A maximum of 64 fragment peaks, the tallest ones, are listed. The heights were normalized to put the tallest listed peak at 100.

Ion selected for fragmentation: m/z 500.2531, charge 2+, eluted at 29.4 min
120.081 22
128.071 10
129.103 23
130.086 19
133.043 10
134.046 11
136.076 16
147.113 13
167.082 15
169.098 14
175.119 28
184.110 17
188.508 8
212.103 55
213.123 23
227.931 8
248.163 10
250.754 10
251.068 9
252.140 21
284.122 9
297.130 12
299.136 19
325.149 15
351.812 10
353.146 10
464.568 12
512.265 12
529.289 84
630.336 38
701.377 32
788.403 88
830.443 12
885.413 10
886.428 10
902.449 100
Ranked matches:
1. PNSATPAWR	confident
Modifications: none; Molecular formula: C44H66N14O13; Theoretical neutral mass: 998.4934 Da; Error: -1.7 ppm; Share of listed intensity explained: 61%; Backbone bonds with an ion: 6 of 8; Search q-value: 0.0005; Taxon: Aspergillus oryzae; Order not shown by the fragments: P6-W8
Fragment ions:
- 175.119: y1
- 529.289: y4
- 630.336: y5
- 701.377: y6
- 788.403: y7
- 902.449: y8
- 212.103: b2
- 299.136: b3
- 512.265: y4-NH3
- 353.146: b4-NH3
- 184.110: a2
- 169.098: int(PA)

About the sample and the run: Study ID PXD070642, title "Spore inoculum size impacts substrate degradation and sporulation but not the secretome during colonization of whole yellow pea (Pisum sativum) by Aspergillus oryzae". Species in the dataset: Lathyrus oleraceus and Aspergillus oryzae RIB40. Experimental condition: material: aqueous extract of colonized pea; time: 7 days; medium: whole yellow pea (solid-state fermentation). The protease used was trypsin. MS instrument: Orbitrap Exploris 480.